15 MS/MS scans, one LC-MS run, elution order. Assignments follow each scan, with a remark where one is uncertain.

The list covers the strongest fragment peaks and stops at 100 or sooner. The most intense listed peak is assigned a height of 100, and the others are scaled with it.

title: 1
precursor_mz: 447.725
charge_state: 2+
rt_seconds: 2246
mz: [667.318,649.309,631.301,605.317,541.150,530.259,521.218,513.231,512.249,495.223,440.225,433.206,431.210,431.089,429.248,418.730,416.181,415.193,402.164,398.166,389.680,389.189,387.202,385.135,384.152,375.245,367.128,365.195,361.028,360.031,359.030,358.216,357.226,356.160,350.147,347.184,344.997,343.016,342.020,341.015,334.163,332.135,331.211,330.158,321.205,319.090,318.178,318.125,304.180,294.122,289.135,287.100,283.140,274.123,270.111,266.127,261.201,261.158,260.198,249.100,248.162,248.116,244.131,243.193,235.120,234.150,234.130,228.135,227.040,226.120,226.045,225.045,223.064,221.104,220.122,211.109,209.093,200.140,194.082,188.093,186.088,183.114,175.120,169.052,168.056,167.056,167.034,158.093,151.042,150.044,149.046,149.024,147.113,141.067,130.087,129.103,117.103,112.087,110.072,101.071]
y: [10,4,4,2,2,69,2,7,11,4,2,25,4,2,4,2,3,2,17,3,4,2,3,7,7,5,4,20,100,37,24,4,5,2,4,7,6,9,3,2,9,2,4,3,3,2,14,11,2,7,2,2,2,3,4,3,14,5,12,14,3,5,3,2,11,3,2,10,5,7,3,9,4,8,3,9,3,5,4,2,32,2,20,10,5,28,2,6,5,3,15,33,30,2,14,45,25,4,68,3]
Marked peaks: none
Shortlist: no peptide assigned

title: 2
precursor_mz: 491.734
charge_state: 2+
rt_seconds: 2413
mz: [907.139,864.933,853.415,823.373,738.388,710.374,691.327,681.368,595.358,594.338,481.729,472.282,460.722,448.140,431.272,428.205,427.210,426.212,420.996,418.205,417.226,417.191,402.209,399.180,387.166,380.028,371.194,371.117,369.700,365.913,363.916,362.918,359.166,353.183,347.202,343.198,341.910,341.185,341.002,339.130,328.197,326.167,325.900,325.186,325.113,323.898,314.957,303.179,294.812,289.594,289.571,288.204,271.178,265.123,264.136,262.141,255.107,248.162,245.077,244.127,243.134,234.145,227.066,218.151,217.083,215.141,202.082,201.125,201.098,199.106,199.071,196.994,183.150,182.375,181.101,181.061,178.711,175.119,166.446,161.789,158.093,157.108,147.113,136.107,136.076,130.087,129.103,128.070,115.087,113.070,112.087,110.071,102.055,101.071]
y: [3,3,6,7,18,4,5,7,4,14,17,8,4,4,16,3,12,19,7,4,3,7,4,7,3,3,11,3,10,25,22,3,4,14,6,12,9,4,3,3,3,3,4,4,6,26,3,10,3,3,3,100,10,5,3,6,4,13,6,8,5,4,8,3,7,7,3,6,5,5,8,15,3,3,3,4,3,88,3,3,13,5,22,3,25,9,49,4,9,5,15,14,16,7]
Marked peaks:
175.119 y1
303.179 y2
431.272 y3
594.338 y4
681.368 y5
341.185 y5^2
738.388 y6
369.700 y6^2
853.415 y7
427.210 y7^2
245.077 b2
157.108 y1-H2O
158.093 y1-NH3
418.205 y7-H2O^2
227.066 b2-H2O
371.117 b4-H2O
102.055 a1
217.083 a2
101.071 imm. Q
112.087 imm. R-NH3
136.076 imm. Y
Shortlist:
1) EDGSYKQR (prob. 0.98)
Intensity explained: 32%

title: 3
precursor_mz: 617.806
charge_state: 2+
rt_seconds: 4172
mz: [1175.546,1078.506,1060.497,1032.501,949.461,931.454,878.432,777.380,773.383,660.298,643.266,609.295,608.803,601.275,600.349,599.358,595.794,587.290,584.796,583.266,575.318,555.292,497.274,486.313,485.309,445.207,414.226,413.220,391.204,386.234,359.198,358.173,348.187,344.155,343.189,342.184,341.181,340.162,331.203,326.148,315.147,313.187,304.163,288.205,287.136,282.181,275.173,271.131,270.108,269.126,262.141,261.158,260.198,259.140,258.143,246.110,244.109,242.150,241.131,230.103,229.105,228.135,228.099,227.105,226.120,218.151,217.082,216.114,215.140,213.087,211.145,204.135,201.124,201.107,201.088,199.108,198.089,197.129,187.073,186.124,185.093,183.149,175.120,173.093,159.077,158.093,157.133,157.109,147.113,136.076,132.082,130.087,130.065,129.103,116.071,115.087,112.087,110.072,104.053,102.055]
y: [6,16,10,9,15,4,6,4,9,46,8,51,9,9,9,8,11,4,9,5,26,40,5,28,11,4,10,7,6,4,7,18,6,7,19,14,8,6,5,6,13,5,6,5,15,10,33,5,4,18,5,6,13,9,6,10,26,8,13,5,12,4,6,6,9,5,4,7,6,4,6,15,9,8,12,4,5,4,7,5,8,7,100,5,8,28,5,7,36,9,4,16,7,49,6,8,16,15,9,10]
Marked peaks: none
Shortlist: none found

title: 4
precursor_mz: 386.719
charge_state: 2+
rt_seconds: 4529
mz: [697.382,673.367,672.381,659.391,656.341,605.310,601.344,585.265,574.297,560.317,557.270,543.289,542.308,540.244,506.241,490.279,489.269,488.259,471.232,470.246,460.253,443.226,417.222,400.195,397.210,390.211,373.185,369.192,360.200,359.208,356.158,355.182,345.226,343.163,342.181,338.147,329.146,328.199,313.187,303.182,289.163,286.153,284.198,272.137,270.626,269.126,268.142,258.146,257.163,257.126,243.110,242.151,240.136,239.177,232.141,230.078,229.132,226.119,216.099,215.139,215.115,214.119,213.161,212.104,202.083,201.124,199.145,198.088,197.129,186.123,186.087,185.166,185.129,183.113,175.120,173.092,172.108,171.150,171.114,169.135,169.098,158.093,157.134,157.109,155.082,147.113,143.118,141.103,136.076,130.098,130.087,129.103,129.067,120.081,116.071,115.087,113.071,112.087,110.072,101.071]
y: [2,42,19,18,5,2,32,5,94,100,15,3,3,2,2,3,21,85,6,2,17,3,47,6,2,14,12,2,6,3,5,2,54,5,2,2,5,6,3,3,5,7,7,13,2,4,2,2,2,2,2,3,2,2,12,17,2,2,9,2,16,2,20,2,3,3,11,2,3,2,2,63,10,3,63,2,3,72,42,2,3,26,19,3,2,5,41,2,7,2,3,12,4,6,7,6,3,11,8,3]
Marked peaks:
175.120 y1
232.141 y2
345.226 y3
460.253 y4
574.297 y5
673.367 y6
199.145 b2
313.187 b3
157.109 y1-H2O
158.093 y1-NH3
215.115 y2-NH3
328.199 y3-NH3
443.226 y4-NH3
557.270 y5-NH3
656.341 y6-NH3
171.150 a2
329.146 internal VND
343.163 internal NDL
112.087 imm. R-NH3
Shortlist:
1) VVNDLGR (prob. 0.95)
Intensity explained: 37%

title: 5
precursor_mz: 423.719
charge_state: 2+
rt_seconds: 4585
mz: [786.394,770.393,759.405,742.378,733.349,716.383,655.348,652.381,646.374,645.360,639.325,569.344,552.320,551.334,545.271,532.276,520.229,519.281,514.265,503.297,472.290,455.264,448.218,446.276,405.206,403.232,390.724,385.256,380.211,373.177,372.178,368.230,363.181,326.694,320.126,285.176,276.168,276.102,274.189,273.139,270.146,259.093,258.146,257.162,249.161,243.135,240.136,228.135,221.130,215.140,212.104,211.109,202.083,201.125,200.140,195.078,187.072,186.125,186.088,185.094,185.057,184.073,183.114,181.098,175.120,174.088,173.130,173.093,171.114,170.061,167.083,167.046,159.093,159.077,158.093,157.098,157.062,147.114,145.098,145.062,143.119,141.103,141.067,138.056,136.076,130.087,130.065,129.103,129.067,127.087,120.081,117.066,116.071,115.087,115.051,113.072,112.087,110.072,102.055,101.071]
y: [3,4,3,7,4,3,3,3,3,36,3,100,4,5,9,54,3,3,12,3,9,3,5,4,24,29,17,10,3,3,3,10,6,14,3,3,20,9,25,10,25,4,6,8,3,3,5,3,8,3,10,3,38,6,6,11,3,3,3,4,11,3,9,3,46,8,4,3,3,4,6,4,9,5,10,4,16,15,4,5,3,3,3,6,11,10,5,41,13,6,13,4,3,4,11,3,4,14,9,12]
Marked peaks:
175.120 y1
274.189 y2
403.232 y3
532.276 y4
645.360 y5
759.405 y6
202.083 b2
158.093 y1-NH3
257.162 y2-NH3
514.265 y4-H2O
742.378 y6-NH3
184.073 b2-H2O
185.057 b2-NH3
174.088 a2
372.178 internal IEE
102.055 imm. E
112.087 imm. R-NH3
Shortlist:
1) SNIEEVR (prob. 0.95)
Intensity explained: 31%

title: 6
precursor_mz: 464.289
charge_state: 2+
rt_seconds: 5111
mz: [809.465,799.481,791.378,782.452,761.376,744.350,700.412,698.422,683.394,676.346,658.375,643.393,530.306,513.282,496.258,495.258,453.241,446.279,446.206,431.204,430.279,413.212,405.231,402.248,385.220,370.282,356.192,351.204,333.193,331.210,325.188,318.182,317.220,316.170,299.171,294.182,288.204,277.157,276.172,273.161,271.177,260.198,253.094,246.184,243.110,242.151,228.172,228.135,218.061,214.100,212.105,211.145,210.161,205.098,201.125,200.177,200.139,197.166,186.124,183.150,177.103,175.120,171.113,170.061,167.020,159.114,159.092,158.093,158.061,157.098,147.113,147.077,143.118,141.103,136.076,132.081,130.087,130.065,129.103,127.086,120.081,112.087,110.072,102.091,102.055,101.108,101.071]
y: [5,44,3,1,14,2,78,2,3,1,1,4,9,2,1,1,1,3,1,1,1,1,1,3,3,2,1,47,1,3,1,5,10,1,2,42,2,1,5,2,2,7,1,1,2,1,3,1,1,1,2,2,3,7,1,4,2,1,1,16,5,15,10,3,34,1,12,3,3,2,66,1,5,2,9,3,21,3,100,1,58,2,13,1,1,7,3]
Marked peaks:
175.120 y1
288.204 y2
402.248 y3
530.306 y4
643.393 y5
700.412 y6
799.481 y7
228.172 b2
158.093 y1-NH3
271.177 y2-NH3
385.220 y3-NH3
513.282 y4-NH3
782.452 y7-NH3
210.161 b2-H2O
211.145 b2-NH3
101.108 a1
200.177 a2
299.171 internal GIQ
356.192 internal IQN
413.212 internal GIQN
101.071 imm. Q
112.087 imm. R-NH3
Shortlist:
1) KVGIQNLR (prob. 0.99)
Intensity explained: 26%

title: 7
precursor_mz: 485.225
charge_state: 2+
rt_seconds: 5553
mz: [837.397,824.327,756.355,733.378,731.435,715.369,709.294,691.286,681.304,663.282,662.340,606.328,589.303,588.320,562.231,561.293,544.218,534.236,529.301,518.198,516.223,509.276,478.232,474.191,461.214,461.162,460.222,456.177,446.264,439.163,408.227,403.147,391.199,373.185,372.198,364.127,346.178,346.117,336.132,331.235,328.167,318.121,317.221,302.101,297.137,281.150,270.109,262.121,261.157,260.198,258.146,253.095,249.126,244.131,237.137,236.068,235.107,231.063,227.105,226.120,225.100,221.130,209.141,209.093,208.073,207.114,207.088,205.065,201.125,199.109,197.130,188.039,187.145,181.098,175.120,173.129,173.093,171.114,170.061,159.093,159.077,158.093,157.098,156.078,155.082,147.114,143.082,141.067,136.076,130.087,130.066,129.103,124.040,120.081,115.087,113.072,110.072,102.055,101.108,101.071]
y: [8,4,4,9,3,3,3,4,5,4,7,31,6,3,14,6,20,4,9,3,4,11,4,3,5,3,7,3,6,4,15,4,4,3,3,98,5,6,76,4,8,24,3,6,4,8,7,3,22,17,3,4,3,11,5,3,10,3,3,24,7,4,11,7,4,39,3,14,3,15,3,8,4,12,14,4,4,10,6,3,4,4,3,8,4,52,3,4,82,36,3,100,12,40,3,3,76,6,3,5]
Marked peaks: none
Shortlist: unidentified

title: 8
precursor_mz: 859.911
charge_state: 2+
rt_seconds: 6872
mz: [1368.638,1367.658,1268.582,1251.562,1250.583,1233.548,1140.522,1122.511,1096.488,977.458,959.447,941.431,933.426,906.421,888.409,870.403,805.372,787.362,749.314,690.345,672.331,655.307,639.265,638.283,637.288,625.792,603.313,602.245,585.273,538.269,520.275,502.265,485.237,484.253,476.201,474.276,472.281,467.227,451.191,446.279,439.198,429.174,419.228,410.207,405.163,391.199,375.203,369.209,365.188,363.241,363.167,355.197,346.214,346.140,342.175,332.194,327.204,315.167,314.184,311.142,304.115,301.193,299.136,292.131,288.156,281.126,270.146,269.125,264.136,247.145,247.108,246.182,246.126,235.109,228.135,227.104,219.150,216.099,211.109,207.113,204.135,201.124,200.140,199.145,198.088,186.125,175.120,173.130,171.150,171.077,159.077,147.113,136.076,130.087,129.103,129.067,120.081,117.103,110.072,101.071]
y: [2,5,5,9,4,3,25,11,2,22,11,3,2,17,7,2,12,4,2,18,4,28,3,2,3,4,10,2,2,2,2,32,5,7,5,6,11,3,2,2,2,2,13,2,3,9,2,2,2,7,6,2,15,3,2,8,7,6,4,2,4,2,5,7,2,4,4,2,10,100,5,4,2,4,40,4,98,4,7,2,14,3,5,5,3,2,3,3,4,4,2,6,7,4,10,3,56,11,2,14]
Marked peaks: none
Shortlist: no reliable match

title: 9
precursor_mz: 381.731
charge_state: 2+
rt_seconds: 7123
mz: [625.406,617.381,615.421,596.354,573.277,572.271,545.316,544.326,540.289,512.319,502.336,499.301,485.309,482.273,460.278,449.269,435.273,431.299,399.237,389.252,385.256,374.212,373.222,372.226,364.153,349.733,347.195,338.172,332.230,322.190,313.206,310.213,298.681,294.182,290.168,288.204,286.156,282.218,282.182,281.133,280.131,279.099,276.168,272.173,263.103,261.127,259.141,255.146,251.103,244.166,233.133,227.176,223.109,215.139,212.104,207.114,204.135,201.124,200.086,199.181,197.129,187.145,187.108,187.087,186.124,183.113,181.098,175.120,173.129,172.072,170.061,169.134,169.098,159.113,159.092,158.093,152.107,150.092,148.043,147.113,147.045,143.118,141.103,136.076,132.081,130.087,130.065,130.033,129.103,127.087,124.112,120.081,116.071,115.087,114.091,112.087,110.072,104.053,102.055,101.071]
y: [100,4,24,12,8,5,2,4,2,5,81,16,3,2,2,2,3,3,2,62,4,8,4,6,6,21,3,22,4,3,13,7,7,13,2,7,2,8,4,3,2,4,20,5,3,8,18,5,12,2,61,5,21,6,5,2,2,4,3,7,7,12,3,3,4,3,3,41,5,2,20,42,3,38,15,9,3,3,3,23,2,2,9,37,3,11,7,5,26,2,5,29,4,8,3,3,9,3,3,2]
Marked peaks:
147.113 y1
204.135 y2
332.230 y3
389.252 y4
502.336 y5
261.127 b2
374.212 b3
129.103 y1-H2O
130.087 y1-NH3
186.124 y2-H2O
187.108 y2-NH3
372.226 y4-NH3
485.309 y5-NH3
197.129 b2-CH4SO
310.213 b3-CH4SO
233.133 a2
349.733 precursor-CH4SO^2
373.222 precursor-NH3^2
104.053 imm. M
Shortlist:
1) IM(+15.99)LGKGK (prob. 0.70)

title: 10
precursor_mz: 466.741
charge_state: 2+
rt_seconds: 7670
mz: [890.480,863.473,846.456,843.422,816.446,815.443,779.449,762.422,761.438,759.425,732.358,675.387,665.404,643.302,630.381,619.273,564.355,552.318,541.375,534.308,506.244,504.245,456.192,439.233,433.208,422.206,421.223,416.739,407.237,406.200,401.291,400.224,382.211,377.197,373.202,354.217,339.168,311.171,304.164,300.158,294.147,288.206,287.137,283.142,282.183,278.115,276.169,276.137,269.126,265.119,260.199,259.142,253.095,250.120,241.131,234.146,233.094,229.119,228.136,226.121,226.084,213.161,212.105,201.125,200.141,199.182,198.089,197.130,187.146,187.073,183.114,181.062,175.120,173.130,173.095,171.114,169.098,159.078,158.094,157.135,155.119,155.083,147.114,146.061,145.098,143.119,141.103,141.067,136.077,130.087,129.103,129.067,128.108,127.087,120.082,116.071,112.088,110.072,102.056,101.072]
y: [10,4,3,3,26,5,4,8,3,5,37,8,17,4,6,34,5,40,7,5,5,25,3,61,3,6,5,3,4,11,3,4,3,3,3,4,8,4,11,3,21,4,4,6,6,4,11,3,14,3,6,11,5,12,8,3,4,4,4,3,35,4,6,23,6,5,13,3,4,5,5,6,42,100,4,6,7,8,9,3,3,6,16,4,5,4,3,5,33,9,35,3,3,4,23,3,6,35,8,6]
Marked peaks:
175.120 y1
304.164 y2
433.208 y3
504.245 y4
619.273 y5
732.358 y6
201.125 b2
158.094 y1-NH3
287.137 y2-NH3
183.114 b2-H2O
173.130 a2
300.158 internal LDA
102.056 imm. E
112.088 imm. R-NH3
Shortlist:
1) SLLDAEER (prob. 0.95)
Intensity explained: 29%

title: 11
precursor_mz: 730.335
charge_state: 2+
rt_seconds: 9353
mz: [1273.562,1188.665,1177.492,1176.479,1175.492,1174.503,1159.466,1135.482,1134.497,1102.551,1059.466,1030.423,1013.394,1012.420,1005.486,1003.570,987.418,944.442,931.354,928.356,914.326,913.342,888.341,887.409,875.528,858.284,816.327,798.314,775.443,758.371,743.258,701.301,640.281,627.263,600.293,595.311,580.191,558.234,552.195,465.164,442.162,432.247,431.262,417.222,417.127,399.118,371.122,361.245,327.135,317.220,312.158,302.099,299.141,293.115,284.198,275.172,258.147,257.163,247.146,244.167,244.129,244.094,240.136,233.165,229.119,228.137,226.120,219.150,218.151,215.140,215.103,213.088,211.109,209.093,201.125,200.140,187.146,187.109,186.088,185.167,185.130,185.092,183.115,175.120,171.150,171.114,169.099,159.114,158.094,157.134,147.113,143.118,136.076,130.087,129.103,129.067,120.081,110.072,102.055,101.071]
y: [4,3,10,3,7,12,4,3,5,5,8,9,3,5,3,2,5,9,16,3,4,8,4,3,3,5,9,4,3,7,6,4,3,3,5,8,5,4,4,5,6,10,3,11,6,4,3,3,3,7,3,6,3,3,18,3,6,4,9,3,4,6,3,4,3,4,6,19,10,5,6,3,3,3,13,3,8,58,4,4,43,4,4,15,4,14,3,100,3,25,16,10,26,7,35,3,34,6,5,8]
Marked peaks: none
Shortlist: no peptide assigned

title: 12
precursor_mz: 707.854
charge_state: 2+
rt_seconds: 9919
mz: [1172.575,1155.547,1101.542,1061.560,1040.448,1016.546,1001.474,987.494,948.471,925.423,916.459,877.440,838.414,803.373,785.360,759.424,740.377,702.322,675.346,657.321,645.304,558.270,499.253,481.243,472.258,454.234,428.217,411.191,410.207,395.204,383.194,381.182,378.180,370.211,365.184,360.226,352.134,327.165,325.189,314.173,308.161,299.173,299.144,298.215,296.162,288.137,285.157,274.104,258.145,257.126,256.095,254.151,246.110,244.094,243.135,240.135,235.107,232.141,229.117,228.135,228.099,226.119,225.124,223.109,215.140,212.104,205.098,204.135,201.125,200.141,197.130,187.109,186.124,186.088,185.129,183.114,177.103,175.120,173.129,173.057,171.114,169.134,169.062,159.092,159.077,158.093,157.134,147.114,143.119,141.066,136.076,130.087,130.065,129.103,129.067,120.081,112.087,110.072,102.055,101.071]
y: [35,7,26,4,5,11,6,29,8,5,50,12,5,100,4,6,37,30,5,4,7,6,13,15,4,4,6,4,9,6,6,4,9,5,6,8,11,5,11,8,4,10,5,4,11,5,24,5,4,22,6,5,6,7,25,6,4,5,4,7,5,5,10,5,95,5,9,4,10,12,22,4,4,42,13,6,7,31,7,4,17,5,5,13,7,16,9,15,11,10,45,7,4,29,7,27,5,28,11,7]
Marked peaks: none
Shortlist: none found

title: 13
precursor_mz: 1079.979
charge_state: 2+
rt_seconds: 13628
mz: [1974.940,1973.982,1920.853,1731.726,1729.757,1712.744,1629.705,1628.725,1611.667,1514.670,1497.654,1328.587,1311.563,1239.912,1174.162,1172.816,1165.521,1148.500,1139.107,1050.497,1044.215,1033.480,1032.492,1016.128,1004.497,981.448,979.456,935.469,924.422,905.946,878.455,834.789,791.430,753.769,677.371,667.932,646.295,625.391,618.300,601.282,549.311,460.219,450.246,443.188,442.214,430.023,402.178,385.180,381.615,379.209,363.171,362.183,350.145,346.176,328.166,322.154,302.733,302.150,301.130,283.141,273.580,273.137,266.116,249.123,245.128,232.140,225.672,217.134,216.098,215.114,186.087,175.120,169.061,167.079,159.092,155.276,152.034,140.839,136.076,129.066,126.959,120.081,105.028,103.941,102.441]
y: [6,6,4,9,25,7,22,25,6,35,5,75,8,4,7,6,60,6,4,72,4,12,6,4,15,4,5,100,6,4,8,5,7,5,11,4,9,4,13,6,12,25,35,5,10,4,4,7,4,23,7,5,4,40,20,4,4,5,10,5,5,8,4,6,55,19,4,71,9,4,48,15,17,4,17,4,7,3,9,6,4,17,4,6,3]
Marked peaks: none
Shortlist: none found

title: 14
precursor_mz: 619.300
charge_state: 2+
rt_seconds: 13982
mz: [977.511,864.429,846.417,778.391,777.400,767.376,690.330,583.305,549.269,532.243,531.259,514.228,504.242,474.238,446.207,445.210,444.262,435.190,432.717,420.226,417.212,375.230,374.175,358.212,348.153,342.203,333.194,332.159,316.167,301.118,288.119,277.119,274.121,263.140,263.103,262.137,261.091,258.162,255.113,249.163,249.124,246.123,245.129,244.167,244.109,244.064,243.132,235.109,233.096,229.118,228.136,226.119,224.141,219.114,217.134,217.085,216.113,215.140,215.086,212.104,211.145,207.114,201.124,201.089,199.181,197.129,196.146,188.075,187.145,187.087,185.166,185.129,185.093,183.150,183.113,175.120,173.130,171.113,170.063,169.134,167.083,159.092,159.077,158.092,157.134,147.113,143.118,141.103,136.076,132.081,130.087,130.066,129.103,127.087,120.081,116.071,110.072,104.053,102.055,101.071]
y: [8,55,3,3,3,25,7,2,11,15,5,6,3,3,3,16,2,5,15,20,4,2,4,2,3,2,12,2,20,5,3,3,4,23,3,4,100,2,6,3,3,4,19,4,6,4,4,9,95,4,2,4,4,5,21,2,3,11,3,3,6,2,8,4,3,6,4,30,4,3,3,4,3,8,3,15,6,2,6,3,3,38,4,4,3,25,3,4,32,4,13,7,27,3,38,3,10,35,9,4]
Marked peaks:
147.113 y1
333.194 y2
420.226 y3
549.269 y4
767.376 y6
864.429 y7
432.717 y7^2
977.511 y8
261.091 b2
374.175 b3
129.103 y1-H2O
130.087 y1-NH3
316.167 y2-NH3
531.259 y4-H2O
532.243 y4-NH3
846.417 y7-H2O
233.096 a2
183.150 internal LP-CO
201.089 internal AE
211.145 internal LP
217.134 internal PF-CO
219.114 internal FA
245.129 internal PF
246.123 internal SW-CO
274.121 internal SW
288.119 internal AES
358.212 internal LPF
435.190 internal FAES
445.210 internal PFAE
102.055 imm. E
104.053 imm. M
120.081 imm. F
159.092 imm. W
Shortlist:
1) MELPFAESWK (prob. 0.95)
Intensity explained: 66%

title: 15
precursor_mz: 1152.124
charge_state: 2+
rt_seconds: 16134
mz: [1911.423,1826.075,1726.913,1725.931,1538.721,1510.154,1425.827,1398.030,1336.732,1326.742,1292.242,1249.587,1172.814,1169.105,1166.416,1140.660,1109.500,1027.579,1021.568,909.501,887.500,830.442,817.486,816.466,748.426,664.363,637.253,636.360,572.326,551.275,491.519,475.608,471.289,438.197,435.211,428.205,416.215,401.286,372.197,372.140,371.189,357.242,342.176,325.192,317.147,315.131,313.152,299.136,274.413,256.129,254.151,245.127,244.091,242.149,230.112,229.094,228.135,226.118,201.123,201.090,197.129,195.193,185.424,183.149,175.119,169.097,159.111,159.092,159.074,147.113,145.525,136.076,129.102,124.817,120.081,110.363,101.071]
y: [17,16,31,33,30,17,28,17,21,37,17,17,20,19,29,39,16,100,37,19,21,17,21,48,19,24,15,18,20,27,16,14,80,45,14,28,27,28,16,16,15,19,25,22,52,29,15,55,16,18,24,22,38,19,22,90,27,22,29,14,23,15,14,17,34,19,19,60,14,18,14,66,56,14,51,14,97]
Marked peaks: none
Shortlist: none found

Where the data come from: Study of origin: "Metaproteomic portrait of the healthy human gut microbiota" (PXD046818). Fecal samples from existing datasets; LC-MS/MS data-dependent label-free acquisition on Orbitrap instruments, no subcellular or offline peptide fractionation; preparation per original studies. Conditions of this sample: organism: human gut metagenome; material: feces; clinical group: healthy. The peptides come from proteins digested with trypsin. Mass spectrometer orbitrap, fragmentation HCD.